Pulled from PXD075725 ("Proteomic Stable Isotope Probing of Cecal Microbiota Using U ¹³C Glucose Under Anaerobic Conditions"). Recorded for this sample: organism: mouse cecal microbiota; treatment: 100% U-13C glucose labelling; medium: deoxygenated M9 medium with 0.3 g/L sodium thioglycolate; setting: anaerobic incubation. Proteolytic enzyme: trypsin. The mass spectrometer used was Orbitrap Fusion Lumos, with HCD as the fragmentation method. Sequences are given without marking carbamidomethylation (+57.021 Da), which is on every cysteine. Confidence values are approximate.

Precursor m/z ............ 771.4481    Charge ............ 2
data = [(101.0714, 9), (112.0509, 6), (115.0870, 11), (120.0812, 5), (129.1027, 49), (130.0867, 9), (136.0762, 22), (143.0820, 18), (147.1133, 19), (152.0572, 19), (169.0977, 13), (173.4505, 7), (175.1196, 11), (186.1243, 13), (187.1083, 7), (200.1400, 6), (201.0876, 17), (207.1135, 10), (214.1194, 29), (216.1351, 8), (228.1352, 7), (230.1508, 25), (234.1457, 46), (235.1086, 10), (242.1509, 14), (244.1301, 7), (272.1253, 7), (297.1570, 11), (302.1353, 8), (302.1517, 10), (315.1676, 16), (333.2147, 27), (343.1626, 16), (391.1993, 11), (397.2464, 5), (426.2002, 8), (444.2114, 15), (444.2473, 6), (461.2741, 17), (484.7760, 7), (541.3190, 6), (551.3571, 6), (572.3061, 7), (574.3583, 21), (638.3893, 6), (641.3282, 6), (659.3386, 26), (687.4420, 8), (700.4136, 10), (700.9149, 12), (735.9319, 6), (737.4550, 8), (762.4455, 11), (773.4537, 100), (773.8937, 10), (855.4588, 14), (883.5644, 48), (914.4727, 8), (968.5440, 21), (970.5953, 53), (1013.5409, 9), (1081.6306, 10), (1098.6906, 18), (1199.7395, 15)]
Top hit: AAAETKSPVILQVSK [very high]
Theoretical neutral mass: 1540.8825 Da; Precursor mass error: -0.5 ppm; Intensity explained: 73%; Bond coverage: 13 of 14; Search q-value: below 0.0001; Residues the ladder does not order: P8-V9
What each peak is: 101.0714 [Q immonium]; 115.0870 [a2+]; 129.1027 [y1-H2O+]; 130.0867 [y1-NH3+]; 143.0820 [b2+]; 147.1133 [y1+]; 169.0977 [internal-VS-H2O]; 186.1243 [a3+]; 187.1083 [internal-VS]; 200.1400 [internal-QV-CO]; 201.0876 [internal-AE]; 214.1194 [b3+]; 216.1351 [y2-H2O+]; 228.1352 [internal-QV]; 230.1508 [internal-TK]; 234.1457 [y2+]; 242.1509 [internal-LQ]; 272.1253 [internal-AAE]; 302.1353 [internal-AET]; 315.1676 [a4+]; 333.2147 [y3+]; 343.1626 [b4+]; 397.2464 [internal-SPVI]; 426.2002 [b5-H2O+]; 444.2114 [b5+]; 444.2473 [y4-NH3+]; 461.2741 [y4+]; 484.7760 [b10++]; 541.3190 [b11++]; 551.3571 [internal-PVILQ]; 572.3061 [b6+]; 574.3583 [y5+]; 641.3282 [b7-H2O+]; 659.3386 [b7+]; 687.4420 [y6+]; 700.4136 [y13++]; 700.9149 [y13++ isotope]; 735.9319 [y14++]; 762.4455 [prec-H2O++]; 855.4588 [b9+]; 883.5644 [y8+]; 968.5440 [b10+]; 970.5953 [y9+]; 1081.6306 [b11+]; 1098.6906 [y10+]; 1199.7395 [y11+]